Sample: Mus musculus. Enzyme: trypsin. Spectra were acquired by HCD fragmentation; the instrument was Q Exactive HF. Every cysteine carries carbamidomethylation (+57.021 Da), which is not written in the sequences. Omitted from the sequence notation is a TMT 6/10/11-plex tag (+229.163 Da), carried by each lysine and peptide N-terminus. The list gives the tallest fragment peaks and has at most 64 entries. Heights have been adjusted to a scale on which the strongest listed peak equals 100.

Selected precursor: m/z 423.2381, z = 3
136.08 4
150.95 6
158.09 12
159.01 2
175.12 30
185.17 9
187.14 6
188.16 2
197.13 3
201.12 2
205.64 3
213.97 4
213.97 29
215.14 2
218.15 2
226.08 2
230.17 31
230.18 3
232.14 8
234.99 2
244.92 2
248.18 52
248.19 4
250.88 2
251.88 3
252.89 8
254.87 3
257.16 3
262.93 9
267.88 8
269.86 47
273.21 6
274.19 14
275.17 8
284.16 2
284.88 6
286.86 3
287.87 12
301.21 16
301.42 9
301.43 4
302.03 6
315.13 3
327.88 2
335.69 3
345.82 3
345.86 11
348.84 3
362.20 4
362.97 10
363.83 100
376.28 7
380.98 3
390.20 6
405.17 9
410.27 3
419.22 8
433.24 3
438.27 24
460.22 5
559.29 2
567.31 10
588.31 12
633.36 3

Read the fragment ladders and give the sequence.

A neutral mass of 1266.692 Da follows from the precursor at m/z 423.2381 with charge 3+.

Reading the y ions from the C-terminus, with water plus a proton (19.018) as the start:
y1 175.12: +156.10 = R
y2 274.19: +99.07 = V
y(n) 588.31: +314.12 = possibly Q + W
The whole peptide (MH+) lies 679.39 above the last y ion, matching an unread stretch

The b series goes from the N-terminus, and its starting value is a proton (1.007):
b1 301.21: +300.20 = A with the terminal +229.16
b2 438.27: +137.06 = H
b3 567.31: +129.04 = E

Given the precursor mass, the b ion at 567.31 and the y ion at 588.31 break bonds that are 113.09 apart: L/I

That gives AHEL<314.12>VR; these steps do not settle the rest. Each L may be isoleucine.

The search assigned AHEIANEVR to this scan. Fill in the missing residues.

314.12: ANE, 314.123 by calculation
The peptide's calculated mass is 1266.688 Da.

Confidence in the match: near certain, 99%
What each peak is:
y1: 175.12
y2: 274.19
y5: 588.31
b1: 301.21
b2: 438.27
b3: 567.31
b3 2+: 284.16
b6 2+: 433.24
y1-NH3: 158.09
y2-NH3: 257.16
a1: 273.21
a2: 410.27
int(ANE): 315.13
tag ion: 230.17